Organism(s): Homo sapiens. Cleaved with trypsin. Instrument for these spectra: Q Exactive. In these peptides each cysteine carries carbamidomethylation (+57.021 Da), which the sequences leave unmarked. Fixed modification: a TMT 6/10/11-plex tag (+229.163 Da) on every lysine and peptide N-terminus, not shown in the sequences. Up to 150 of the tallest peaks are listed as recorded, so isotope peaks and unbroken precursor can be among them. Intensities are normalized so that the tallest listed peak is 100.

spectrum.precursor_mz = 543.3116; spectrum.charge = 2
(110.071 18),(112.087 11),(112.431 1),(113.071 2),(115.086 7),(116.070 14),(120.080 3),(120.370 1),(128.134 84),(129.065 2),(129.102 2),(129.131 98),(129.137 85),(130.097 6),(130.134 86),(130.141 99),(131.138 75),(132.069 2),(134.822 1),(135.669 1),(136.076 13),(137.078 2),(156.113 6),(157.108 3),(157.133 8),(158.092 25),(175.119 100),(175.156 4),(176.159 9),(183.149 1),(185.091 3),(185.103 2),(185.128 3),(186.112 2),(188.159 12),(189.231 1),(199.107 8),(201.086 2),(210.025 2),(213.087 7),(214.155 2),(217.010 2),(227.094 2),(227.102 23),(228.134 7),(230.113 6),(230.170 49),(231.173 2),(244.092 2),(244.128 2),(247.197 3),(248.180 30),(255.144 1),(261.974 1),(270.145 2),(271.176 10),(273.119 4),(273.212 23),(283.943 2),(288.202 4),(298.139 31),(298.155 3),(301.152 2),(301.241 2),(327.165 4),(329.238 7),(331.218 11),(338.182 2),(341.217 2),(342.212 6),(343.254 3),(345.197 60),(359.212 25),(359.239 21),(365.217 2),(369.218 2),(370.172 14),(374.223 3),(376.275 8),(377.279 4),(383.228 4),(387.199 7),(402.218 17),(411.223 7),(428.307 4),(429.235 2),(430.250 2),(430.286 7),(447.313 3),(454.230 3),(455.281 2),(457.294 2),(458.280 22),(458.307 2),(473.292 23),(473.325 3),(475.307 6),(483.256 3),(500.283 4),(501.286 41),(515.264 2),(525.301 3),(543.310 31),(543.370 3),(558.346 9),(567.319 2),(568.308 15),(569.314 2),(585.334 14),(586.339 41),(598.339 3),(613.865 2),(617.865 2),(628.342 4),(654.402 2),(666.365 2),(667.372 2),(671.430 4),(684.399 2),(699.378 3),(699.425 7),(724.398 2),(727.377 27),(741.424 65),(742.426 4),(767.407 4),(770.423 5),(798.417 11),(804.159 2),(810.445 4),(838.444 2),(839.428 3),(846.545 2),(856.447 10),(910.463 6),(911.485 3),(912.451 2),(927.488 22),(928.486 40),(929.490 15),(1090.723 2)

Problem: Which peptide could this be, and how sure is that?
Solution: N(deam)GVPEALR, near certain, 99%

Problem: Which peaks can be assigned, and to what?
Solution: 175.119 y1 | 130.141 reporter | 129.131 reporter | 130.134 reporter | 129.137 reporter | 128.134 reporter | 131.138 reporter | 741.424 y7 | 345.197 b1 | 230.170 whole tag | 501.286 b3 | 543.310 precursor^2 | 298.139 internal-PEA | 727.377 b5 | 158.092 y1-17 | 227.102 internal-PE | 473.292 a3 | 359.239 y3 | 402.218 b2 | 568.308 y5-17 | 585.334 y5 | 798.417 b6 | 112.087 immonium R-17 | 271.176 y2-17 | 157.133 internal-AL-28 | 199.107 internal-PE-28 | 411.223 internal-PEAL | 342.212 y3-17 | 770.423 a6 | 742.426 y7 iso1 | 288.202 y2 | 157.108 y1-18 | 185.128 internal-AL | 374.223 a2 | 598.339 b4 | 684.399 y6 | 724.398 y7-17 | 231.173 whole tag iso1 | 567.319 y5-18 | 201.086 internal-EA | 569.314 y5-17 iso1

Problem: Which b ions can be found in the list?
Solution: b1, b2, b3, b4, b5 and b6.